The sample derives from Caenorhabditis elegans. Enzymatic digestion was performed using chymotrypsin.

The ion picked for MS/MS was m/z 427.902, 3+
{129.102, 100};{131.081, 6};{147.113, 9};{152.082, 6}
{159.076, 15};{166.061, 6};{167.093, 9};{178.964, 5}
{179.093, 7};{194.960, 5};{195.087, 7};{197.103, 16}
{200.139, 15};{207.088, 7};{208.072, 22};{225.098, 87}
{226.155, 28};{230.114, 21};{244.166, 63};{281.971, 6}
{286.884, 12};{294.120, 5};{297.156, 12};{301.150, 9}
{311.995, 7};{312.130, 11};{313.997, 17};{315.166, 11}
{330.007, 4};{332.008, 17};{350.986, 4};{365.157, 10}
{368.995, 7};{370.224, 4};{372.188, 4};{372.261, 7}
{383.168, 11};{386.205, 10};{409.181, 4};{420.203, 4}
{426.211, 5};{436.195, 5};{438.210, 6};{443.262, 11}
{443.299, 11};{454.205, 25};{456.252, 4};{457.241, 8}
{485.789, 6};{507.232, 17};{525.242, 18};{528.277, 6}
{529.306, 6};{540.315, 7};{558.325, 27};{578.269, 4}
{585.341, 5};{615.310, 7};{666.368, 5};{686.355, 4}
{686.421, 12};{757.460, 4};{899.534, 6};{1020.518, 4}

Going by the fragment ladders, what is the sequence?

The neutral mass calculated from the precursor m/z 427.902 and charge 3+ is 1280.684 Da.

y ladder (C-terminus first), start = water + proton (19.018):
y1 147.113: +128.095 = K
y2 244.166: +97.053 = P
y3 372.261: +128.095 = K
y4 443.299: +71.038 = A
y5 558.325: +115.026 = D
y6 686.421: +128.096 = K
y7 757.460: +71.039 = A
y9 899.534: +142.074 = tentatively A + A
Remaining mass between the last y ion and MH+: 382.16 = a gap that this step does not resolve

b series | from N-terminus | start H+ (1.007):
b2 225.098: +224.091 = a gap consistent with H + S
b3 312.130: +87.032 = S
b4 383.168: +71.038 = A
b5 454.205: +71.037 = A
b6 525.242: +71.037 = A

From these steps alone: [224.091]SAAAAKDAKPK.

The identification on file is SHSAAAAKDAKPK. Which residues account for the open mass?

224.091 Da is SH, whose residues add up to 224.091.
Whole peptide: calculated 1280.684 Da, measured 1280.684.

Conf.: 99%
Fragment ions:
| m/z | ion |
|---|---|
| 129.102 | y1-H2O |
| 131.081 | internal SA-CO |
| 147.113 | y1 |
| 159.076 | internal SA |
| 197.103 | a2 |
| 200.139 | internal AK |
| 207.088 | b2-H2O |
| 225.098 | b2 |
| 226.155 | y2-H2O |
| 230.114 | internal SAA |
| 244.166 | y2 |
| 294.120 | b3-H2O |
| 301.150 | internal SAAA |
| 312.130 | b3 |
| 315.166 | internal AKD |
| 365.157 | b4-H2O |
| 370.224 | y7-H2O^2+ |
| 372.261 | y3 |
| 383.168 | b4 |
| 386.205 | internal AAKD |
| 420.203 | b9^2+ |
| 426.211 | a5 |
| 436.195 | b5-H2O |
| 443.262 | internal KDAK |
| 443.299 | y4 |
| 454.205 | b5 |
| 485.789 | y10^2+ |
| 507.232 | b6-H2O |
| 525.242 | b6 |
| 529.306 | y11^2+ |
| 540.315 | y5-H2O |
| 558.325 | y5 |
| 578.269 | b7-H2O |
| 686.421 | y6 |
| 757.460 | y7 |
| 899.534 | y9 |
| 1020.518 | b11-H2O |